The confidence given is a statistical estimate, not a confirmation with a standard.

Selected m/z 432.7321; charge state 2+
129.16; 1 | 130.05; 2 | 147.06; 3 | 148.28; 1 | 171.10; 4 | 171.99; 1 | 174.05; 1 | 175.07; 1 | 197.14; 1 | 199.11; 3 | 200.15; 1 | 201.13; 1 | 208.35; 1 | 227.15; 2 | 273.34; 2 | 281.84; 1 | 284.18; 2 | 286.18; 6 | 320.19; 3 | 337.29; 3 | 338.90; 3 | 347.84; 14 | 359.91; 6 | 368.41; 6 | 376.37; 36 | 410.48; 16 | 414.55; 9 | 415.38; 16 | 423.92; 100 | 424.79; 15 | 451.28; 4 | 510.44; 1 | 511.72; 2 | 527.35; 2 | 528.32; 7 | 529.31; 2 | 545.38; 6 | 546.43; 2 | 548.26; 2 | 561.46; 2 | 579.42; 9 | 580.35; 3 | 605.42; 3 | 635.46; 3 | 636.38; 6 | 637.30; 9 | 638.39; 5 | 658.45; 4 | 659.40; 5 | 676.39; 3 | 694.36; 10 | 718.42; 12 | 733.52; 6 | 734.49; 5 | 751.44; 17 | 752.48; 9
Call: IGDKNW(kyn)K [highly likely]
Modifications: oxidation to kynurenine on W6
Formula: C38H61N11O12
Calculated mass: 863.4501 Da
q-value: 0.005
Protein match: Cytoskeleton-associated protein 5 (CKAP5, Q14008)
Protein positions: 869-875
Protein's organism: Homo sapiens
Precursor neutral mass: 863.450 Da
Stretches of unproven order: none
Annotation: 147.06: y1, 337.29: y2, 451.28: y3, 579.42: y4, 694.36: y5, 347.84: y5^2+, 751.44: y6, 376.37: y6^2+, 171.10: b2, 286.18: b3, 528.32: b5, 718.42: b6, 320.19: y2-NH3, 676.39: y5-H2O, 423.92: precursor-H2O^2+, 529.31: b5 iso1, 580.35: y4 iso1, 752.48: y6 iso1

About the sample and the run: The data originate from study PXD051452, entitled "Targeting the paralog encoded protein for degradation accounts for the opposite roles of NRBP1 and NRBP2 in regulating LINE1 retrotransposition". Sampled organism(s): Homo sapiens. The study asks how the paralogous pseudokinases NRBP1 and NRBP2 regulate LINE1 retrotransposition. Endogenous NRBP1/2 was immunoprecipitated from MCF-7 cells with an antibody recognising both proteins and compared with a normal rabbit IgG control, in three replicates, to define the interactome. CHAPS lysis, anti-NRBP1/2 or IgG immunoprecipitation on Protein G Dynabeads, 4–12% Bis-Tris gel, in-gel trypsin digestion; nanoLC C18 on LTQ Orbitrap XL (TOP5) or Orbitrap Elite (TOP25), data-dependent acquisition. Recorded for this sample: strain: MCF-7; material: cells; extract: immunoprecipitate, in-gel trypsin digest. The protease here was trypsin. Fragment masses are of low resolution, good to about 0.5 m/z.